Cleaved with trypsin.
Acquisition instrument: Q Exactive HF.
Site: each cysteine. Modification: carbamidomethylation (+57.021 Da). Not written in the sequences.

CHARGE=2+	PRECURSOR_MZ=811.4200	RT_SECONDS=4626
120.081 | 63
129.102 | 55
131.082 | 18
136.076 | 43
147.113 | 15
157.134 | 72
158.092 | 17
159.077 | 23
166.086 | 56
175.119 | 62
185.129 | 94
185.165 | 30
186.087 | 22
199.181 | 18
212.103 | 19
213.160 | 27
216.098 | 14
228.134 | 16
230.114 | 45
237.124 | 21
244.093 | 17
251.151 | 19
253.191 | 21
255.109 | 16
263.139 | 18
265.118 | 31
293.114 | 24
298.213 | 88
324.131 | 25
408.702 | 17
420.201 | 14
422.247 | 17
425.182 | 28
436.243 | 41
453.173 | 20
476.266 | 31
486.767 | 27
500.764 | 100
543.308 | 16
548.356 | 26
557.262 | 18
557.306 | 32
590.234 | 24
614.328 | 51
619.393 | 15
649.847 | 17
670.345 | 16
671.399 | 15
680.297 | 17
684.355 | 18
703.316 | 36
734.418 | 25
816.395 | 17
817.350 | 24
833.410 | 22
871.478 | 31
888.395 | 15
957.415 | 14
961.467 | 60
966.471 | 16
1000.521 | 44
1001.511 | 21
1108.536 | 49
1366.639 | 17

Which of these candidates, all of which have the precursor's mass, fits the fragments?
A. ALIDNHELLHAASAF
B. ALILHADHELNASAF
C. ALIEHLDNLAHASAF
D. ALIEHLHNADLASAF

B (ALILHADHELNASAF). For the b and y ions, the match counts are 6 for A, 14 for B, 6 for C and 6 for D.

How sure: 99%
Fragment assignments: F immonium at 120.081, AS-CO internal at 131.082, a2 at 157.134, NA-CO internal at 158.092, AS internal at 159.077, y1 at 166.086, b2 at 185.129, NA internal at 186.087, ASA-H2O internal at 212.103, LN internal at 228.134, ASA internal at 230.114, y2 at 237.124, LH internal at 251.151, b3 at 298.213, HAD internal at 324.131, b8++ at 436.243, ADHE internal at 453.173, b9++ at 500.764, b5 at 548.356, b10++ at 557.306, b11++ at 614.328, b6 at 619.393, b12++ at 649.847, b13-H2O++ at 684.355, b7 at 734.418, b8 at 871.478, b9 at 1000.521